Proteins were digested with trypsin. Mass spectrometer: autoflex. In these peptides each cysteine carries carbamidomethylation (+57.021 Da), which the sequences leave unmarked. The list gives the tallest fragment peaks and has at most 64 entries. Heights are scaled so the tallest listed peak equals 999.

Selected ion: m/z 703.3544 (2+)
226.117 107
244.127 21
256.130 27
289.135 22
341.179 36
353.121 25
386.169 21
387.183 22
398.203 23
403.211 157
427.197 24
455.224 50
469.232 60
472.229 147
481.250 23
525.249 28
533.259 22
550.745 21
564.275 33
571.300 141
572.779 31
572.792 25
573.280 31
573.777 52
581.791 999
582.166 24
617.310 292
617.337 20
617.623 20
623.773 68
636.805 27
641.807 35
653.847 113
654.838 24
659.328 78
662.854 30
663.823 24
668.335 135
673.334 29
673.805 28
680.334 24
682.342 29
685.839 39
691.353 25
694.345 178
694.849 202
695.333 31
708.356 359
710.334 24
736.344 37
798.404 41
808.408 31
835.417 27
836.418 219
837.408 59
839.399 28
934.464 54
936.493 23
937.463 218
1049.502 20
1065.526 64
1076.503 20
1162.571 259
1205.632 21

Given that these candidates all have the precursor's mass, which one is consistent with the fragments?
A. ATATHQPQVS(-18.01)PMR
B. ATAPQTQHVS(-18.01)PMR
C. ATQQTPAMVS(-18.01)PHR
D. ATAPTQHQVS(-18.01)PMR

Answer: B
Matching the b and y ions to the spectrum gives 9 for A, 16 for B, 2 for C and 13 for D.

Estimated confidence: 90%
Fragment ions: [(226.117, "b3-H2O"), (244.127, "b3"), (289.135, "y2-NH3"), (341.179, "b4"), (398.203, "TAPQ internal"), (403.211, "y3"), (455.224, "PQTQ internal"), (469.232, "b5"), (472.229, "y4"), (533.259, "y9++"), (571.300, "y5"), (572.792, "y10-H2O++"), (573.280, "y10-NH3++"), (581.791, "y10++"), (617.310, "y11++"), (659.328, "y12-NH3++"), (680.334, "b7-H2O"), (694.345, "precursor-H2O++"), (694.849, "precursor-NH3++"), (708.356, "y6"), (835.417, "b8"), (836.418, "y7"), (934.464, "b9"), (937.463, "y8"), (1065.526, "y9"), (1162.571, "y10")]